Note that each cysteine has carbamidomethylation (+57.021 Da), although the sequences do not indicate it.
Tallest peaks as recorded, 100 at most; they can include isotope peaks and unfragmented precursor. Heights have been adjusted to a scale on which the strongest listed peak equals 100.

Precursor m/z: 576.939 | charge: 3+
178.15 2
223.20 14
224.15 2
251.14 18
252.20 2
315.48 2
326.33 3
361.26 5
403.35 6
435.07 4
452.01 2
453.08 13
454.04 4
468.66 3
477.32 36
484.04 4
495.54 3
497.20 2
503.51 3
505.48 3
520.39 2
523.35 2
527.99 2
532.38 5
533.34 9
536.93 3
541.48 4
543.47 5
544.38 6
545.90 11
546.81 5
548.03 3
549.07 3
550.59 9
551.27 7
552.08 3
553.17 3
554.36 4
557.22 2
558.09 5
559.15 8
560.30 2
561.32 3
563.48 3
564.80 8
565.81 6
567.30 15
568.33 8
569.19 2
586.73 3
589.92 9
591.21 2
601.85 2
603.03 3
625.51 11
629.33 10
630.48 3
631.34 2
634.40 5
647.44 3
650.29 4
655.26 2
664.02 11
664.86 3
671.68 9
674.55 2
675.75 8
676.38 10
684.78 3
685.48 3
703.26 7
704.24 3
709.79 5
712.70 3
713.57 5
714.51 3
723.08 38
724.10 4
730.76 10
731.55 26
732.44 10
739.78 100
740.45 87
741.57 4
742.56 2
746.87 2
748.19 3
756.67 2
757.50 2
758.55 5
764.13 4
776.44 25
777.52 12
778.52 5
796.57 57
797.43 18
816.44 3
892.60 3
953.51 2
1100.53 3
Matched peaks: y3 +VER at 403.35 | y4 +E at 532.38 | y5 +P at 629.33 | y6 +F at 776.44 | y9++ +RMD at 589.92 | y12++ +QGD at 739.78 | y13++ +I at 796.57 | b2 +HI at 251.14 | b5 +QGD at 551.27 | b8 +RMD at 953.51 | b8++ at 477.32 | b9 +F at 1100.53 | b9++ at 550.59 | b11++ +PE at 664.02 | y12-H2O++ at 730.76 | b5-H2O at 533.34 | a2 at 223.20 | b5 13C at 552.08 | y5 13C at 630.48 | y6 13C at 777.52
Interpretation: HIQGDRMDFPEVER
Match probability: 0.99
Mods: none | Elemental formula: C73H113N23O24S | Calculated monoisotopic mass: 1727.8050 Da | Intensity explained: 42% | Cleavages seen: 7 of 13 | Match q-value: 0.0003 | Source protein: 38 kDa ribosome-associated protein (Rap38, Q6Y682) | Protein positions: 116-129 | Protein's organism: Chlamydomonas reinhardtii

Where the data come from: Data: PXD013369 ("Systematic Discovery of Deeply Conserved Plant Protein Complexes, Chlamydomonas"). Organism: Chlamydomonas reinhardtii. The digesting enzyme was trypsin. Fragment m/z values are accurate only to about 0.5.